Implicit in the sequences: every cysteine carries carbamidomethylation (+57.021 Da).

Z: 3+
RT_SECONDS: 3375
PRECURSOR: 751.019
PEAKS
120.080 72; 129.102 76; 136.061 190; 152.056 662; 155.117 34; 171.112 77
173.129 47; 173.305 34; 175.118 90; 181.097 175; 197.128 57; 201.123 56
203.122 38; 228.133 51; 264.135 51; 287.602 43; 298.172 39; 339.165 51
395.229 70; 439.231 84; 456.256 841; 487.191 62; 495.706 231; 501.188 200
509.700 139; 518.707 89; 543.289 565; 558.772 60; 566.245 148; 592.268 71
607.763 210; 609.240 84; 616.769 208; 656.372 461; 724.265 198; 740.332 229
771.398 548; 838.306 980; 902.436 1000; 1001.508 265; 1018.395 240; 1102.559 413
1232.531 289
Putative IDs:
1. RGS[+79.9663]DIDNPTLTVMDISPPSR | firm, 99%
Elemental formula: C90H152N27O36PS; Intensity explained: 74%; Backbone bonds with an ion: 12 of 19; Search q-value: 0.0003; Organism: Homo sapiens; Neutral mass: 2250.035 Da; Residues whose order the peaks leave open: R1-I5, P8-T9, P17-S19
Annotation:
173.129: int TV-CO
175.118: y1
201.123: int TV
395.229: int ISPP
439.231: y4-NH3
456.256: y4
509.700: b9-H2O²⁺
518.707: b9²⁺
543.289: y5
566.245: b10-H2O²⁺
609.240: b5
616.769: b11-H2O²⁺
656.372: y6
724.265: b6
740.332: b7-H3PO4
771.398: y7
838.306: b7
902.436: y8
1001.508: y9
1018.395: b9-H2O
1102.559: y10
1232.531: b11-H2O

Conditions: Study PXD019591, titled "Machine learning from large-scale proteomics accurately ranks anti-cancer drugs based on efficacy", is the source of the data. The sample is from Homo sapiens. Experimental condition: material: cancer cell line. The proteins had been digested by trypsin. Which instrument? Q Exactive Plus.